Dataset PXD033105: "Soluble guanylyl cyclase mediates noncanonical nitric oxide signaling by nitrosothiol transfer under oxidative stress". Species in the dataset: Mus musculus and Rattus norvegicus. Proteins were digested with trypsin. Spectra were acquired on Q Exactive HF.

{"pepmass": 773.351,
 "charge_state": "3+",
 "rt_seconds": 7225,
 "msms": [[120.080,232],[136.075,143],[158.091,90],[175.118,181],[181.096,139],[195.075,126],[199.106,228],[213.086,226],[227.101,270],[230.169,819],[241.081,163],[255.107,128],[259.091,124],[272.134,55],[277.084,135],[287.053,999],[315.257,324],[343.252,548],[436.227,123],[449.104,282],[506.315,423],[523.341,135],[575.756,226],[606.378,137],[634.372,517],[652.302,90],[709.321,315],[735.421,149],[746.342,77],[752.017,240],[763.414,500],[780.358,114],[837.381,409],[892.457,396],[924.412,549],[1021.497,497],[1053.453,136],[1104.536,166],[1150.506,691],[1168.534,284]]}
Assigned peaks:
  120.080 imm(F)
  136.075 imm(Y)
  158.091 y1-NH3
  175.118 y1
  199.106 internal-PE-CO
  227.101 internal-PE
  230.169 cleaved tag
  241.081 internal-EE-H2O
  259.091 internal-EE
  272.134 y2-NH3
  277.084 internal-EM(+15.99)
  315.257 a1
  343.252 b1
  436.227 y3
  506.315 b2
  575.756 y11++
  606.378 a3
  634.372 b3
  652.302 y5
  709.321 y6
  735.421 a4
  752.017 precursor-CH4SO+++
  763.414 b4
  780.358 y7
  837.381 y8
  892.457 b5
  924.412 y9
  1021.497 b6
  1053.453 y10
  1104.536 b7-CH4SO
  1150.506 y11
  1168.534 b7
Hits: {"(+229.16)-IYQEEEM(+15.99)PESGAGSEFNR": "99%"}
Modifications: a TMT 6/10/11-plex tag on the N-terminus and oxidation on M7
Molecular formula: C95[13C]4H149N24[15N]O37S
Intensity explained: 81%
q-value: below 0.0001
Neutral mass: 2317.031 Da
Residues whose order the peaks leave open: S14-E15, F16-N17